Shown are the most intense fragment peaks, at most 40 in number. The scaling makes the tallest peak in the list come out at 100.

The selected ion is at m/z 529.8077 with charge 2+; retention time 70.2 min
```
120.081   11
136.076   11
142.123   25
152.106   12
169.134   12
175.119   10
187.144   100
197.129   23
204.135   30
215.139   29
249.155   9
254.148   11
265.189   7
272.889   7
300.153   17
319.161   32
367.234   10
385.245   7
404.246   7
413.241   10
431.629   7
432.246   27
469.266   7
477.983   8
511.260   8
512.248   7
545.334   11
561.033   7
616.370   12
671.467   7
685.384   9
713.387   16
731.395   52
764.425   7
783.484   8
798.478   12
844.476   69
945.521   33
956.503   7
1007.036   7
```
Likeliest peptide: LTLS(+27.99)ALLDGK [tentative]; LTLS(+27.99)ALIDGK [tentative]
The I/L forms fit the peaks equally well.
Precursor neutral mass: 1057.601 Da
Marked peaks, assuming the first: a2 at 187.144; y8 at 844.476; y7 at 731.395; y9 at 945.521; y3 at 319.161; y2 at 204.135; b2 at 215.139; y4 at 432.246; b2-H2O at 197.129; y7-H2O at 713.387; y6 at 616.370; y5 at 545.334; internal LS(+27.99)AL at 413.241

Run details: Taxonomy: Mus musculus. Proteolysis: trypsin. Mass spectrometer: Orbitrap Fusion.